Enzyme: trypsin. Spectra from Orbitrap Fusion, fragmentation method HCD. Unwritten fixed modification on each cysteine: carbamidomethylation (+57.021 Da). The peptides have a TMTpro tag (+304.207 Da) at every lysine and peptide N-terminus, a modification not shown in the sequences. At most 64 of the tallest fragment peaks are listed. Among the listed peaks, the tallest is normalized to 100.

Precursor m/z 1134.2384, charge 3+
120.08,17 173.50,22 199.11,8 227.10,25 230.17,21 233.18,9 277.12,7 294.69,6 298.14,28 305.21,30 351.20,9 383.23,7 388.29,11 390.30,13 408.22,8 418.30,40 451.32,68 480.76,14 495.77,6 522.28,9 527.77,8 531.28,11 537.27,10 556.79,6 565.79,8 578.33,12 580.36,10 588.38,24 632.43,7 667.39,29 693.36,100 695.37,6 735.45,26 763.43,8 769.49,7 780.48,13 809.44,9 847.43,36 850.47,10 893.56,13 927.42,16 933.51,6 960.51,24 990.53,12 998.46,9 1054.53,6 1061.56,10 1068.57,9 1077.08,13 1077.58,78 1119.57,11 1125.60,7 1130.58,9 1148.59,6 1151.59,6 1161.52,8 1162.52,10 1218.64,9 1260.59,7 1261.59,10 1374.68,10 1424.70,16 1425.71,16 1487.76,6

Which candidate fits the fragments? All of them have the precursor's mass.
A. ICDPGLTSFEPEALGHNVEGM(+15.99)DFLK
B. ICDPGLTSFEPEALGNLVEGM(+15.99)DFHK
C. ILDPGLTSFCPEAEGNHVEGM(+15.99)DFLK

Choice B (ICDPGLTSFEPEALGNLVEGM(+15.99)DFHK). The b and y ions that match come to 9 for A, 15 for B and 2 for C.

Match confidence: 0.99
Peak identities:
120.08,imm. F
199.11,int EP-CO
227.10,int EP
277.12,int FE
294.69,y2^2
298.14,int PEA
305.21,cleaved tag
390.30,a1
418.30,b1
451.32,y1
495.77,y6-CH4SO^2
527.77,y6^2
578.33,b2
588.38,y2
693.36,b3
735.45,y3
847.43,b5
850.47,y4
933.51,y5-CH4SO
960.51,b6
990.53,y6-CH4SO
1054.53,y6
1061.56,b7
1119.57,y7-CH4SO
1130.58,b8-H2O
1148.59,b8
1218.64,y8-CH4SO
1424.70,b10
1425.71,b10 13C